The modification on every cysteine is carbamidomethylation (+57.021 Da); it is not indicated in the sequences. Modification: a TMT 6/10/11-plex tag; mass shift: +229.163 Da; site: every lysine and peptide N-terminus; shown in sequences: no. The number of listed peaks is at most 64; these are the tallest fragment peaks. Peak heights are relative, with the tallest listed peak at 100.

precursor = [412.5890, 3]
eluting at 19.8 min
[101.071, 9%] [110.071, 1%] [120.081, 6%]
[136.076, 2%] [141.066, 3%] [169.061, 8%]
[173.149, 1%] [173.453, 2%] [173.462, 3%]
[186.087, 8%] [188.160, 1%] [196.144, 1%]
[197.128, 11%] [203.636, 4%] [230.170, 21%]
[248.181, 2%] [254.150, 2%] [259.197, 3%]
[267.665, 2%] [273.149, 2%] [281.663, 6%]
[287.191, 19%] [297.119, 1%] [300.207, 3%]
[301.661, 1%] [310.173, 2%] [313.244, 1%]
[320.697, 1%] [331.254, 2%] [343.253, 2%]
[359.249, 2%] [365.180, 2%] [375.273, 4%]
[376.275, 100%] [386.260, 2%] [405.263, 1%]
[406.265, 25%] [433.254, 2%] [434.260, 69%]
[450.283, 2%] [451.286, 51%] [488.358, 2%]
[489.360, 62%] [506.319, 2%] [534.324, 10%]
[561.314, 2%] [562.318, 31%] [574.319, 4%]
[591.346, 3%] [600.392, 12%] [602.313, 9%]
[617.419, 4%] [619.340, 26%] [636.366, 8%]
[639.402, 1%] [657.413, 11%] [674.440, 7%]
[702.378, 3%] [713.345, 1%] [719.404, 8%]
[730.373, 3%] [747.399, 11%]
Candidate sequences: {"GFQGQLK": "very strong, 99%"}
Mass error: +1.0 ppm; Bond coverage: 6 of 6; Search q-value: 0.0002; Taxon: Homo sapiens; Neutral mass: 1234.745 Da
Peaks accounted for: {"376.275": "y1", "489.360": "y2", "617.419": "y3", "674.440": "y4", "287.191": "b1", "434.260": "b2", "562.318": "b3", "619.340": "b4", "747.399": "b5", "359.249": "y1-NH3", "600.392": "y3-NH3", "657.413": "y4-NH3", "602.313": "b4-NH3", "730.373": "b5-NH3", "259.197": "a1", "406.265": "a2", "534.324": "a3", "591.346": "a4", "719.404": "a5", "186.087": "int. QG", "101.071": "imm Q", "120.081": "imm F", "230.170": "intact tag"}

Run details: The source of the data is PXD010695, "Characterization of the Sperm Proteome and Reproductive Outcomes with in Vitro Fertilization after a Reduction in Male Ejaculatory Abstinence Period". This sample is of Homo sapiens origin. Protein digestion was performed with trypsin. Fragmentation by HCD; spectra measured on Orbitrap Fusion.